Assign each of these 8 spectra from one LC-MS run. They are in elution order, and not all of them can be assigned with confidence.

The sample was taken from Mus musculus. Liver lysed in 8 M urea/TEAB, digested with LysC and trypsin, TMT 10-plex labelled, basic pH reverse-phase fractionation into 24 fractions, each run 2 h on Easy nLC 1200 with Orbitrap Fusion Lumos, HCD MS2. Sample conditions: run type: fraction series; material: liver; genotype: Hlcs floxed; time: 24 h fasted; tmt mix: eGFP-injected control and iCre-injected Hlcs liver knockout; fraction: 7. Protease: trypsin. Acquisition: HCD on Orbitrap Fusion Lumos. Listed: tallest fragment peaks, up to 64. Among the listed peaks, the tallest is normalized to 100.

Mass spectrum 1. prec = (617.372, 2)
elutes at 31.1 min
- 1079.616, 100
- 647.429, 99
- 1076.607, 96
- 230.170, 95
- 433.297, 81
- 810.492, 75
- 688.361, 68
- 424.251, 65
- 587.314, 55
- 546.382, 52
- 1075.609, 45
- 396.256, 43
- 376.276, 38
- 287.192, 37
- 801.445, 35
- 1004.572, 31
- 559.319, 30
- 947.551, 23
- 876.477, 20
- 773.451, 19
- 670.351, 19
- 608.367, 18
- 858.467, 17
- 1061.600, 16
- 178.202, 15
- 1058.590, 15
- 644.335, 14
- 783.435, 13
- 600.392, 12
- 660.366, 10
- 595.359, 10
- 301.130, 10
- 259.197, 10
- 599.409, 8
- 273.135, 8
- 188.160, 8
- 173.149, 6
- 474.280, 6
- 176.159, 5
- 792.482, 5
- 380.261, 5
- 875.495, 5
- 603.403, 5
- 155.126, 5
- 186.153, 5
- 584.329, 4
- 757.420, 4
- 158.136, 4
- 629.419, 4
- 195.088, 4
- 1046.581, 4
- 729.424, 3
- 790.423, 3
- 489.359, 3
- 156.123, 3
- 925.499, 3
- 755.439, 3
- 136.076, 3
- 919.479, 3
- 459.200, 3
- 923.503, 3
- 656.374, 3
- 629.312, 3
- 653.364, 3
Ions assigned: y1 +K[TMT6plex] (376.276), y2 +G (433.297), y3 +I (546.382), y4 +T (647.429), y5 +Y (810.492), y6 +H (947.551), y6++ (474.280), b1 +[TMT6plex]-G (287.192), b2 +H (424.251), b3 +Y (587.314), b4 +T (688.361), b5 +I (801.445), b6 +G (858.467), y4-H2O (629.419), y5-H2O (792.482), b4-H2O (670.351), b5-H2O (783.435), a1 (259.197), a2 (396.256), a3 (559.319), a4 (660.366), a5 (773.451), prec-H2O++ (608.367), int. HY-CO (273.135), int. HY (301.130), Imm-Y (136.076), cleaved tag (230.170)
Candidates:
- [TMT6plex]-GHYTIGK[TMT6plex] [99%]
Modified residues: a TMT 6/10/11-plex tag on the N-terminus and a TMT 6/10/11-plex tag on K7
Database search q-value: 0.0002
Neutral mass: 1232.729 Da

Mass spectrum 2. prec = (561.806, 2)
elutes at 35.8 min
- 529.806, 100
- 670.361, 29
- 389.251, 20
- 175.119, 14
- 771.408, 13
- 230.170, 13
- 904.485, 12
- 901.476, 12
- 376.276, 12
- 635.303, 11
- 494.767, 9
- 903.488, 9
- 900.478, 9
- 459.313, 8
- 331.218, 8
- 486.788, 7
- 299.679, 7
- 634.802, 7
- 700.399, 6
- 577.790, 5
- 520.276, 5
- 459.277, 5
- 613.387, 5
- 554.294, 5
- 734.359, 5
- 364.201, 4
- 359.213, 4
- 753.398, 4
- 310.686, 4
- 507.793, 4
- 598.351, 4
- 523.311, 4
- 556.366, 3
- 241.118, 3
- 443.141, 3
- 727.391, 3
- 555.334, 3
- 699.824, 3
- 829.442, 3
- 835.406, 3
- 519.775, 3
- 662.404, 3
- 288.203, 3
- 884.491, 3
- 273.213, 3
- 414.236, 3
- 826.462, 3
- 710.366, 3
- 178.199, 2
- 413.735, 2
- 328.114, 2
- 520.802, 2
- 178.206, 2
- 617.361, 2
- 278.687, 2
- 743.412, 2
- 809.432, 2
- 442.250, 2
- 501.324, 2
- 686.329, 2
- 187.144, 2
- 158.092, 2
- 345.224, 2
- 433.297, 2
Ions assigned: y1 +R (175.119), y2 +I (288.203), y3 +T (389.251), y5 +LD (617.361), b1 +[TMT6plex]-E (359.213), b4 +M[Oxidation]LD (734.359), b5 +T (835.406), y1-NH3 (158.092), y6-CH4SO (700.399), b2-CH4SO (442.250), b3-CH4SO (555.334), b4-CH4SO (670.361), b5-CH4SO (771.408), b6-CH4SO (884.491), a1 (331.218), prec-CH4SO++ (529.806), cleaved tag (230.170)
Candidates:
- [TMT6plex]-EM[Oxidation]LDTIR [90%]
Modified residues: a TMT 6/10/11-plex tag on the N-terminus and oxidation on M2
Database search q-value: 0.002
Neutral mass: 1121.597 Da

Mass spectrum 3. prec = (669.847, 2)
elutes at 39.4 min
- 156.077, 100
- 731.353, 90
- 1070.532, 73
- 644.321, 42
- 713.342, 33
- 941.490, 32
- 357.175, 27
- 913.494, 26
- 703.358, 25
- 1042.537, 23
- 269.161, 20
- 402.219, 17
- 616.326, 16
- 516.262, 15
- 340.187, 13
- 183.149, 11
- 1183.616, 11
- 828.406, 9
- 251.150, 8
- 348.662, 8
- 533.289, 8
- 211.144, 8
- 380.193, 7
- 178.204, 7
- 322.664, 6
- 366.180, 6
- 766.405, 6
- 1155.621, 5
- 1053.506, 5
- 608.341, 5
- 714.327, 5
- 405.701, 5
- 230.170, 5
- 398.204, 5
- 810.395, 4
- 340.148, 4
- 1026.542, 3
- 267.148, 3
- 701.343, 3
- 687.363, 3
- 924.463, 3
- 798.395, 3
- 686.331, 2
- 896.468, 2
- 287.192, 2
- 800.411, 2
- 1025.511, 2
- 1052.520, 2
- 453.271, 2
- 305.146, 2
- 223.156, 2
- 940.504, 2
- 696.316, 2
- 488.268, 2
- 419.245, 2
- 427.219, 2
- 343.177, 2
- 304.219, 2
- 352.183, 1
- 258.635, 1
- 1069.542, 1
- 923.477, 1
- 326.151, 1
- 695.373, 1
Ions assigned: -
Candidates: no confident match
Neutral mass: 1337.679 Da

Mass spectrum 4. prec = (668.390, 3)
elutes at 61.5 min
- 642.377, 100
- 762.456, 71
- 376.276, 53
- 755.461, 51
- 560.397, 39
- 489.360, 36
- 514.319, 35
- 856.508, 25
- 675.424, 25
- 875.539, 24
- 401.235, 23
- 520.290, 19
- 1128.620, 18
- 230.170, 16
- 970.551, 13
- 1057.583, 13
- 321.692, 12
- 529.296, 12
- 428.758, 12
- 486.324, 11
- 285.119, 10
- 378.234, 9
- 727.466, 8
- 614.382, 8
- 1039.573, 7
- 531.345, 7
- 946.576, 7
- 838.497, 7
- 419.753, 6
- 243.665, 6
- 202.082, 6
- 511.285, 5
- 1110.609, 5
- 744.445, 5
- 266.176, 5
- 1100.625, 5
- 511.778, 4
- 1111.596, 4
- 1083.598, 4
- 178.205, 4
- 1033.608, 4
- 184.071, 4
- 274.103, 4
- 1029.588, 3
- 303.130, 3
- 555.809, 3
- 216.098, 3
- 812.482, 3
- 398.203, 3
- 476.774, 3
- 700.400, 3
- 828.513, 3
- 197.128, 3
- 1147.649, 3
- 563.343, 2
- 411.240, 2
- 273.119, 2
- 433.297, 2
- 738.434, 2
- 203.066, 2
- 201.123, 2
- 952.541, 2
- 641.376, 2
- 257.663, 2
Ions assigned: y1 +K[TMT6plex] (376.276), y2 +L (489.360), y3 +A (560.397), y4 +D (675.424), y5 +S (762.456), y6 +I (875.539), y7 +A (946.576), y8 +S (1033.608), y9 +N (1147.649), b2 +[TMT6plex]-GN (401.235), b3 +I (514.319), b4 +Q (642.377), b5 +L (755.461), b6 +T (856.508), b7 +N (970.551), b8 +S (1057.583), b9 +A (1128.620), y5-H2O (744.445), b5-NH3 (738.434), b6-H2O (838.497), b7-H2O (952.541), b8-H2O (1039.573), b9-H2O (1110.609), b9-NH3 (1111.596), a3 (486.324), a4 (614.382), a5 (727.466), a6 (828.513), a8 (1029.588), a9 (1100.625), int. NS-H2O (184.071), int. IS (201.123), int. NS (202.082), int. SD (203.066), int. TN (216.098), int. NSA (273.119), int. SDA (274.103), int. TNS-H2O (285.119), int. TNS (303.130), cleaved tag (230.170)
Candidates:
- [TMT6plex]-GNIQLTNSAISDALK[TMT6plex] [99%]
Modified residues: a TMT 6/10/11-plex tag on the N-terminus and a TMT 6/10/11-plex tag on K15
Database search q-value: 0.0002
Neutral mass: 2002.148 Da

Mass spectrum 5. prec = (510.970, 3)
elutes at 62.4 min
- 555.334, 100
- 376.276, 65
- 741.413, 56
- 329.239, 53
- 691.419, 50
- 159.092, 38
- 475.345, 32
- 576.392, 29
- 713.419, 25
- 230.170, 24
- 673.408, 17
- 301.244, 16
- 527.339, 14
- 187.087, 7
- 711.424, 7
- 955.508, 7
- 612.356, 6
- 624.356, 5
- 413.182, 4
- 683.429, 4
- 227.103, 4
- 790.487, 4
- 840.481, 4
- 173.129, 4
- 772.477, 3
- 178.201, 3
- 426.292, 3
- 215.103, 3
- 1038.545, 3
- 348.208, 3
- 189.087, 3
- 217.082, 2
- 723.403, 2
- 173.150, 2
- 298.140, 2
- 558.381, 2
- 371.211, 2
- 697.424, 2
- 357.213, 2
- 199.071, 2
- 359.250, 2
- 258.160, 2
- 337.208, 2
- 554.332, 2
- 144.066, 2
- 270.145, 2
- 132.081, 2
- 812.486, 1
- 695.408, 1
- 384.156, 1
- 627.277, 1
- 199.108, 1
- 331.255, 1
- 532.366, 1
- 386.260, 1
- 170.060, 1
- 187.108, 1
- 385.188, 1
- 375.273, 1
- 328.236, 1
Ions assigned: y1 +K[TMT6plex] (376.276), y2 +V (475.345), y3 +T (576.392), y4 +D (691.419), y5 +V (790.487), b1 +[TMT6plex]-V (329.239), b2 +P (426.292), b3 +E (555.334), b4 +W (741.413), b5 +V (840.481), b6 +D (955.508), y1-NH3 (359.250), y3-H2O (558.381), y4-H2O (673.408), y4-H2O++ (337.208), y5-H2O (772.477), b4-H2O (723.403), b7-H2O (1038.545), a1 (301.244), a3 (527.339), a4 (713.419), a5 (812.486), int. VD-CO (187.108), int. DT-CO (189.087), int. DT-H2O (199.071), int. PE-CO (199.108), int. VD (215.103), int. DT (217.082), int. PE (227.103), int. PEW (413.182), int. PEWVD (627.277), Imm-W (159.092), cleaved tag (230.170)
Candidates:
- [TMT6plex]-VPEWVDTVK[TMT6plex] [99%]
Modified residues: a TMT 6/10/11-plex tag on the N-terminus and a TMT 6/10/11-plex tag on K9
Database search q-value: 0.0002
Neutral mass: 1529.888 Da

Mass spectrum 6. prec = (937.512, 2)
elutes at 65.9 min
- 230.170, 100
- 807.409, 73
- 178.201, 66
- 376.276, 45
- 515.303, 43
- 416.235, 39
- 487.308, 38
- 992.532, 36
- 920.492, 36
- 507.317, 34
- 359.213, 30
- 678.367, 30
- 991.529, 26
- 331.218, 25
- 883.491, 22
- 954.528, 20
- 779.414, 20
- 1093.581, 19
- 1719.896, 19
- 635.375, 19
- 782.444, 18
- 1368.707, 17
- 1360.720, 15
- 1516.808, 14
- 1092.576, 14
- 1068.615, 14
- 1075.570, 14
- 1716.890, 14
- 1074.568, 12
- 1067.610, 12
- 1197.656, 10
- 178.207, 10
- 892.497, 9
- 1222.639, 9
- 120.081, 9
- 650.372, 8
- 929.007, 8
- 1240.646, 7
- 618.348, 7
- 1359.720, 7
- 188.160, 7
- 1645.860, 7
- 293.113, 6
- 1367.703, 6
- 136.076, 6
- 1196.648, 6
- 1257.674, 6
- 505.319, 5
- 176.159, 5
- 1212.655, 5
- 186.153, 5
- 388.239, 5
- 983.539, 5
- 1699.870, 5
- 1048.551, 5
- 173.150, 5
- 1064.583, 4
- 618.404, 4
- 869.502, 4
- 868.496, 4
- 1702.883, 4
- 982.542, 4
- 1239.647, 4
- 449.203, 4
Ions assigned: -
Candidates: no reliable match
Neutral mass: 1873.009 Da

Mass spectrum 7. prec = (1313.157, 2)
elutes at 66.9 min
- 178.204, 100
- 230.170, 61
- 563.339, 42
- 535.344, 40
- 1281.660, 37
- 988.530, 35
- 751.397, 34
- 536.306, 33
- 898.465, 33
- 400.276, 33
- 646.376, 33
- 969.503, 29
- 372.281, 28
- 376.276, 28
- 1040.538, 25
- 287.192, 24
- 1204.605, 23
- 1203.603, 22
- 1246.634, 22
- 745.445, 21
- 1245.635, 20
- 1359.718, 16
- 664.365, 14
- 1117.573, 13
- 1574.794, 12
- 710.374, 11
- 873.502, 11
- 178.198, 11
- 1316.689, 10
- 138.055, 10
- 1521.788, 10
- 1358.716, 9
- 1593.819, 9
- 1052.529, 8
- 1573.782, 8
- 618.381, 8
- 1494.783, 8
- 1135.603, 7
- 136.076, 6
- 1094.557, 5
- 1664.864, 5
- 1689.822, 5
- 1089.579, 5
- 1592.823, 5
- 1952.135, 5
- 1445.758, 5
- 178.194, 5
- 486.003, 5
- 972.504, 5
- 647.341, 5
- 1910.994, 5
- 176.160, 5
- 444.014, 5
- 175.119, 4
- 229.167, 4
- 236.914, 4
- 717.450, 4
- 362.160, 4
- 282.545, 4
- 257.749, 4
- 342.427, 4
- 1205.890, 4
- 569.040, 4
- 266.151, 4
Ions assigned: y1 +K[TMT6plex] (376.276), y2 +C[Carbamidomethyl] (536.306), y3 +Q (664.365), y4 +S (751.397), y5 +F (898.465), y6 +A (969.503), y7 +A (1040.538), y8 +Y (1203.603), y9 +L (1316.689), y11 +EQ (1573.782), b1 +[TMT6plex]-G (287.192), b2 +L (400.276), b3 +Y (563.339), b4 +M[Oxidation] (710.374), b7 +VQD (1052.529), y3-NH3 (647.341), b4-CH4SO (646.376), b5-CH4SO (745.445), b6-CH4SO (873.502), b7-CH4SO (988.530), b8-CH4SO (1117.573), b9-CH4SO (1245.635), b10-CH4SO (1358.716), b11-CH4SO (1521.788), b12-CH4SO (1592.823), a2 (372.281), a3 (535.344), Imm-Y (136.076), cleaved tag (230.170), y8 13C (1204.605), b9-CH4SO 13C (1246.634), y11 13C (1574.794), b12-CH4SO 13C (1593.819)
Candidates:
- [TMT6plex]-GLYM[Oxidation]VQDEQLYAAFSQC[Carbamidomethyl]K[TMT6plex] [99%]
Modified residues: a TMT 6/10/11-plex tag on the N-terminus, oxidation on M4, carbamidomethylation on C17 and a TMT 6/10/11-plex tag on K18
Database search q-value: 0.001
Neutral mass: 2624.299 Da

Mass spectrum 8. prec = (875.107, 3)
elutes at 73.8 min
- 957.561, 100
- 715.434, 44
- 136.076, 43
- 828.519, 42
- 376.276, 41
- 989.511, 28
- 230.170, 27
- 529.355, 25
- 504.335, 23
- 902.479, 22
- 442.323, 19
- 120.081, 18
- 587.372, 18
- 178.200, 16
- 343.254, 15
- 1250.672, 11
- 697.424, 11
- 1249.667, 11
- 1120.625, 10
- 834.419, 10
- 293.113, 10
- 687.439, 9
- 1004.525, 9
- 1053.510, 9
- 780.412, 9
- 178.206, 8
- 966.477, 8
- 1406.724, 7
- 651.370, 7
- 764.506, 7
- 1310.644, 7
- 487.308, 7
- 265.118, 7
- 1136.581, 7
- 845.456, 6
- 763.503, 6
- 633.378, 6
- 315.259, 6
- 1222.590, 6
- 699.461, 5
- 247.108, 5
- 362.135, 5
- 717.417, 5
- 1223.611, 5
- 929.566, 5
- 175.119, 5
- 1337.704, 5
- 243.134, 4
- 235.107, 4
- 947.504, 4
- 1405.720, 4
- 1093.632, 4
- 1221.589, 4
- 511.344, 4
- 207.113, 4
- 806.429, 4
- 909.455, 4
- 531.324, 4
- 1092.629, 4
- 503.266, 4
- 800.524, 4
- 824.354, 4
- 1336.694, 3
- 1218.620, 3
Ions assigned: y1 +K[TMT6plex] (376.276), y2 +Q (504.335), y3 +M[Oxidation] (651.370), y4 +E (780.412), y5 +E (909.455), y6 +G (966.477), y7 +S (1053.510), b1 +[TMT6plex]-I (343.254), b2 +V (442.323), b3 +S (529.355), b4 +W (715.434), b5 +L (828.519), b6 +E (957.561), b7 +Y (1120.625), b8 +E (1249.667), b9 +S (1336.694), y2-NH3 (487.308), y3-CH4SO (587.372), y5-CH4SO (845.456), y6-CH4SO (902.479), y7-CH4SO (989.511), y8-CH4SO (1136.581), y9-CH4SO (1223.611), y10-CH4SO (1310.644), b3-H2O (511.344), b4-H2O (697.424), b10-H2O (1405.720), a1 (315.259), a4 (687.439), a5 (800.524), a6 (929.566), a7 (1092.629), int. SF-CO (207.113), int. SF (235.107), int. LE (243.134), int. EY-CO (265.118), int. EY (293.113), Imm-F (120.081), Imm-Y (136.076), cleaved tag (230.170), a7 13C (1093.632), b8 13C (1250.672), b9 13C (1337.704), b10-H2O 13C (1406.724)
Candidates:
- [TMT6plex]-IVSWLEYESSFSGEEM[Oxidation]QK[TMT6plex] [99%]
Modified residues: a TMT 6/10/11-plex tag on the N-terminus, oxidation on M16 and a TMT 6/10/11-plex tag on K18
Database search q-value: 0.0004
Neutral mass: 2622.299 Da